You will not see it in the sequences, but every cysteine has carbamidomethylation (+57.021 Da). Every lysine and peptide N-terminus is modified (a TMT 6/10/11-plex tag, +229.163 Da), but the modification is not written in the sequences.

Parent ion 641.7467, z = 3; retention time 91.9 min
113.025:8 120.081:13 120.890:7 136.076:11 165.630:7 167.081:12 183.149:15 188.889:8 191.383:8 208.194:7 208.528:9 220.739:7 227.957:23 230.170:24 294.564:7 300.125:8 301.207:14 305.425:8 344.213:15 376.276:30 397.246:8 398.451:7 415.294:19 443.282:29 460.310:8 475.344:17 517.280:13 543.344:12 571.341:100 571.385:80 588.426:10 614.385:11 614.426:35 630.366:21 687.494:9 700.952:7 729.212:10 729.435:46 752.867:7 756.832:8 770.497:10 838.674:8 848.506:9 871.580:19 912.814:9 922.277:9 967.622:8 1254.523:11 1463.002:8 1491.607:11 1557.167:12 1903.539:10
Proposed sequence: EASLVPLIPSVLVK (very strong)
Mods: only the fixed ones
Elemental formula: C85[13C]8H161N17[15N]2O23
Theoretical neutral mass: 1922.2222 Da
Precursor mass error: -2.0 ppm
Share of listed intensity explained: 24%
Backbone bonds with an ion: 8 of 13
Taxon: Drosophila melanogaster
Observed mass: 1922.218 Da
Order taken from the database: E1-S3, P6-I8, P9-S10
Peaks accounted for: y1 at 376.276, y2 at 475.344, y3 at 588.426, y4 at 687.494, y6 at 871.580, b3 at 517.280, b4 at 630.366, b5 at 729.435, internal SLVP at 397.246, intact tag at 230.170

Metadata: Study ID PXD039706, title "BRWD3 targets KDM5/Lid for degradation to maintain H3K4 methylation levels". Biological source: Drosophila melanogaster. Conditions of this sample: material: embryos; time: 18-24 h after egg laying; extract: anti-HA immunoprecipitation; mixed conditions: BRWD3-HA IP and Oregon-R control IP, 3 replicates each. The enzyme used for digestion was trypsin. Instrument = Orbitrap Fusion; fragmentation = HCD.